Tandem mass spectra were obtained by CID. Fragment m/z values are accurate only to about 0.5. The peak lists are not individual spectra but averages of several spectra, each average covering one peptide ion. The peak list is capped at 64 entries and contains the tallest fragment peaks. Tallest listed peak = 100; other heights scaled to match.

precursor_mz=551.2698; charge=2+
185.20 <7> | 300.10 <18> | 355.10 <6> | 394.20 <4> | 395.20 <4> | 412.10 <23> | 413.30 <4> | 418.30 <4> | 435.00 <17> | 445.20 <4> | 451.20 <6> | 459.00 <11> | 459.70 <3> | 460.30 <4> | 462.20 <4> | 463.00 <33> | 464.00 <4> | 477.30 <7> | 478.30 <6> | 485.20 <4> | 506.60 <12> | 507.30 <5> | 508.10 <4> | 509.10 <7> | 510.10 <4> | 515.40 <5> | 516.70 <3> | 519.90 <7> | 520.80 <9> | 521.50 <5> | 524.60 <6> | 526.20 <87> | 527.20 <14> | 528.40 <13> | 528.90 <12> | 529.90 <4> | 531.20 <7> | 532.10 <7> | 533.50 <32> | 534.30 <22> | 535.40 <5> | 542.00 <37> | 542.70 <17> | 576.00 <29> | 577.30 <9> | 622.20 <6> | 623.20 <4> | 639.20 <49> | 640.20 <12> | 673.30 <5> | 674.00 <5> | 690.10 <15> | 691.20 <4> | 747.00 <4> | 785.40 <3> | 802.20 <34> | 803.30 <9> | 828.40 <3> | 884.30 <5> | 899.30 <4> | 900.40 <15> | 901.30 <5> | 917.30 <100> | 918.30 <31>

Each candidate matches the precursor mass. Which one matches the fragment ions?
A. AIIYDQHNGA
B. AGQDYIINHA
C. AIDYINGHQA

Answer: C

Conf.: 0.99
Ion assignments:
b2	185.20
b3	300.10
y3	355.10
y4	412.10
y4 13C	413.30
a4	435.00
b4-18	445.20
y8^2	459.00
b4	463.00
b4 13C	464.00
b9^2 or y9-18^2	506.60
y5-17	509.10
y5	526.20
y5 13C	527.20
p-18^2	542.00
b5	576.00
y6-17	622.20
y6	639.20
y6 13C	640.20
b6-17	673.30
b6	690.10
b6 13C	691.20
y7	802.20
y7 13C	803.30
b8	884.30
y8-18	899.30
y8-17	900.40
y8-17 13C	901.30
y8	917.30
y8 13C	918.30